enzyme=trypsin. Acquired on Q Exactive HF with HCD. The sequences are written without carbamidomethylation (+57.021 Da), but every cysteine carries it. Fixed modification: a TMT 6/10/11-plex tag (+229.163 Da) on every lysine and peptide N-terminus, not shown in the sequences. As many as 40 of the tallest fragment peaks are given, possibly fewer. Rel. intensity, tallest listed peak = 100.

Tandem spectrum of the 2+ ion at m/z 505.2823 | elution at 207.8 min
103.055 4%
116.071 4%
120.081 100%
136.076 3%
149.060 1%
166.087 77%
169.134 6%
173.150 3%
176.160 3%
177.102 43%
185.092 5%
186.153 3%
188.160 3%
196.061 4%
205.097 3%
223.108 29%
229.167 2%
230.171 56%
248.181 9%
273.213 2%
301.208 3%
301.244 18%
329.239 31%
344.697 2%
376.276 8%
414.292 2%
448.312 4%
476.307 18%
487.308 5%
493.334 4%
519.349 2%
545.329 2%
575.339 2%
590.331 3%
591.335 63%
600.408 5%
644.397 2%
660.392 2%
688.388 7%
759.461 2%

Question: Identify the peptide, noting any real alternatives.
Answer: VFDPVGF, near certain

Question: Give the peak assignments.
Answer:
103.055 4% none
116.071 4% none
120.081 100% immonium F
136.076 3% none
149.060 1% none
166.087 77% y_1
169.134 6% none
173.150 3% none
176.160 3% none
177.102 43% none
185.092 5% none
186.153 3% none
188.160 3% none
196.061 4% none
205.097 3% y_2-H2O
223.108 29% y_2
229.167 2% none
230.171 56% cleaved tag
248.181 9% none
273.213 2% none
301.208 3% none
301.244 18% a_1
329.239 31% b_1
344.697 2% none
376.276 8% none
414.292 2% none
448.312 4% a_2
476.307 18% b_2
487.308 5% none
493.334 4% none
519.349 2% none
545.329 2% none
575.339 2% none
590.331 3% none
591.335 63% b_3
600.408 5% none
644.397 2% none
660.392 2% a_4
688.388 7% b_4
759.461 2% none